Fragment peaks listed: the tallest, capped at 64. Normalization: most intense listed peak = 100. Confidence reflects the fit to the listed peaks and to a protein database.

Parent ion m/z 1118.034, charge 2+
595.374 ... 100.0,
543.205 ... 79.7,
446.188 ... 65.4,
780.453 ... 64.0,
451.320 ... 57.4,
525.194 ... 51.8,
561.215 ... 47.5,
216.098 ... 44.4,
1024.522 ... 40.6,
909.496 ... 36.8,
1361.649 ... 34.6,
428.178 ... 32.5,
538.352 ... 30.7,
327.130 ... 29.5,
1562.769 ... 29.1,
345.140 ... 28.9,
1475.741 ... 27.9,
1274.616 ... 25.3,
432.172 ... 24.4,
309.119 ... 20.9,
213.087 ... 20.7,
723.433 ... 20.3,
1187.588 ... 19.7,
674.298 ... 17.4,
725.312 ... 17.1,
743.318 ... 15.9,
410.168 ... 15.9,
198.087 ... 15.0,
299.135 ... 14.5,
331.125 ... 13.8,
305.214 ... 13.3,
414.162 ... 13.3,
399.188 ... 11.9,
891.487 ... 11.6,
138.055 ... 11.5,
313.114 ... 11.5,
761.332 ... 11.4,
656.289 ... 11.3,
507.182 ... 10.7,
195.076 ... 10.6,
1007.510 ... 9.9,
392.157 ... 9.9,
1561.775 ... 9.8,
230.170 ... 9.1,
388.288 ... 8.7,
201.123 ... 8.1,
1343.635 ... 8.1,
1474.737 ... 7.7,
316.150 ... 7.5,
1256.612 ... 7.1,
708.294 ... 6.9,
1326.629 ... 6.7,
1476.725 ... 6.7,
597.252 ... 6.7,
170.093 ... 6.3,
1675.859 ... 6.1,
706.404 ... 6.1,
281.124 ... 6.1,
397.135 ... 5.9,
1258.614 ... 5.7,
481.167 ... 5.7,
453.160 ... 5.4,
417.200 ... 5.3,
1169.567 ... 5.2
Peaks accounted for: 595.37 (y(3)), 543.21 (b(5)-H2O), 446.19 (b(4)), 780.45 (y(5)), 451.32 (y(1)), 561.22 (b(5)), 216.10 (internal-TN), 1024.52 (y(7)), 909.50 (y(6)), 1361.65 (y(10)), 428.18 (b(4)-H2O), 538.35 (y(2)), 327.13 (b(3)-H2O), 345.14 (b(3)), 1274.62 (y(9)), 432.17 (internal-TNTD), 213.09 (b(2)-H2O), 723.43 (y(4)), 1187.59 (y(8)), 674.30 (b(6)), 743.32 (b(7)-H2O), 198.09 (internal-TN-H2O), 331.13 (internal-NTD), 305.21 (whole tag), 891.49 (y(6)-H2O), 313.11 (internal-NTD-H2O), 761.33 (b(7)), 656.29 (b(6)-H2O), 1561.78 (y(12)), 201.12 (internal-LS), 1343.64 (y(10)-H2O), 1474.74 (y(11)), 316.15 (internal-DLS), 1256.61 (y(9)-H2O), 706.40 (y(4)-NH3), 453.16 (internal-SSYD), 417.20 (internal-TDLS), 1169.57 (y(8)-H2O)
Peptide matches:
1) [+42.0106]-STNTDLSLSSYDEGQGSK[+304.2071]: high
PTMs: acetylation on the N-terminus and a TMTpro tag on K18
Molecular formula: C86[13C]7H148N22[15N]2O39
Calculated mass: 2234.0511 Da
Backbone bonds with an ion: 15 of 17
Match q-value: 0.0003
Protein's organism: Mus musculus
Measured neutral mass: 2234.053 Da
Residues the ladder does not order: S1-N3

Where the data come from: Taxon: Mus musculus. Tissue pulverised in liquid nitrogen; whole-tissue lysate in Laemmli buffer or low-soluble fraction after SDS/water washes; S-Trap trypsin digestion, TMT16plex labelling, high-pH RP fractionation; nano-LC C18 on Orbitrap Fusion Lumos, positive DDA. Sample details: strain: C57BL/6J; genotype: wild type; mixed in run: ages 6, 15, 24 and 30 months. The enzyme used for digestion was trypsin. Tandem mass spectra were obtained on Orbitrap Fusion Lumos.